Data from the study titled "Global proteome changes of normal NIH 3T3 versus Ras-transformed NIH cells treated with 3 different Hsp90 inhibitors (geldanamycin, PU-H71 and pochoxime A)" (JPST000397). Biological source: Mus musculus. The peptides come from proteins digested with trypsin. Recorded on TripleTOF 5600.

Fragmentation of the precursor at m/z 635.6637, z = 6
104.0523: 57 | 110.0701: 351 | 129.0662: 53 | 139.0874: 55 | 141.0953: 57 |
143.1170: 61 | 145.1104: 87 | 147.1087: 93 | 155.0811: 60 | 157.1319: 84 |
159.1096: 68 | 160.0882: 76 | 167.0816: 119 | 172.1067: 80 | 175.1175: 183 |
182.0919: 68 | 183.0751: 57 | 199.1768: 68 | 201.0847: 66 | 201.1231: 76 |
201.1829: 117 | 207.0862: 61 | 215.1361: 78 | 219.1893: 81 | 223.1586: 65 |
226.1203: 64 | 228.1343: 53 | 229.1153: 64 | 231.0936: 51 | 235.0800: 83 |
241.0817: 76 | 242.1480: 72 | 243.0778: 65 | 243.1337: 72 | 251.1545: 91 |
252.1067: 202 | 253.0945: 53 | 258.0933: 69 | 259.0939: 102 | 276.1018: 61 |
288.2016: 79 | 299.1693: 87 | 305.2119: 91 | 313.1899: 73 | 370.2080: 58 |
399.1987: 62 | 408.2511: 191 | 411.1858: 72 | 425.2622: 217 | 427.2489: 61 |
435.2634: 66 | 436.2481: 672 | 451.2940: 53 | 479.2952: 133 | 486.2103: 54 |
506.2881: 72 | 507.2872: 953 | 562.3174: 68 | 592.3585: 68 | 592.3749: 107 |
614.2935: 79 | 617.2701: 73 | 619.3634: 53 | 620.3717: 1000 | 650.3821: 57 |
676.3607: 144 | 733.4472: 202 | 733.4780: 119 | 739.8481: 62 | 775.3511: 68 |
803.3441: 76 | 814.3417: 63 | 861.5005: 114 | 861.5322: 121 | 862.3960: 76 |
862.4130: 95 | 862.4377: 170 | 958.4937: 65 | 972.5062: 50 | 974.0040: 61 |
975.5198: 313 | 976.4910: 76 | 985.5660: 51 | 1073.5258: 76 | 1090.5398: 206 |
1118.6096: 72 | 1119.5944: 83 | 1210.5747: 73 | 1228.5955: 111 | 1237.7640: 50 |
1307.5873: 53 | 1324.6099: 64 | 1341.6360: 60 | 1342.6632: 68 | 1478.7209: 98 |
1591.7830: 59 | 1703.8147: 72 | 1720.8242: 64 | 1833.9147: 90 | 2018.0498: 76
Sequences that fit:
* [iTRAQ8plex]-MALIQMGSVEEAVQALIELHNHDLGENHHLR	99%
Calculated mass: 3807.9456 Da; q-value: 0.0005; Taxon: Mus musculus; Residues whose order the peaks leave open: M6-Q14, G25-E26
Fragment assignments: b3+ 620.3717, b2+ 507.2872, b1+ 436.2481, immonium H 110.0701, y8+ 975.5198, y3+ 425.2622, y9+ 1090.5398, int(HN) 252.1067, b4+ 733.4472, a1+ 408.2511, y1+ 175.1175, y7+ 862.4377, y5+ 676.3607, a2+ 479.2952, b5+ 861.5322, a3+ 592.3749, int(EE) 259.0939, y12+ 1478.7209, tag ion 305.2119, y15+ 1833.9147, int(AVQ) 299.1693, b8-NH3+ 1119.5944, y2+ 288.2016, y10++ 614.2935, y17+ 2018.0498, int(EE-H2O) 241.0817, y9-NH3+ 1073.5258, y10-NH3+ 1210.5747, int(IQ) 242.1480, int(IE) 243.1337, y14-NH3+ 1703.8147, b8-H2O+ 1118.6096, y4+ 562.3174, int(EA) 201.0847, y8-NH3+ 958.4937, y11-NH3+ 1324.6099, y14+ 1720.8242, y12++ 739.8481, int(MGS) 276.1018, y16++ 974.0040, y11+ 1341.6360, y13+ 1591.7830, int(AVQA) 370.2080, int(EA-H2O) 183.0751, immonium M 104.0523, int(VQ) 228.1343, int(HD) 253.0945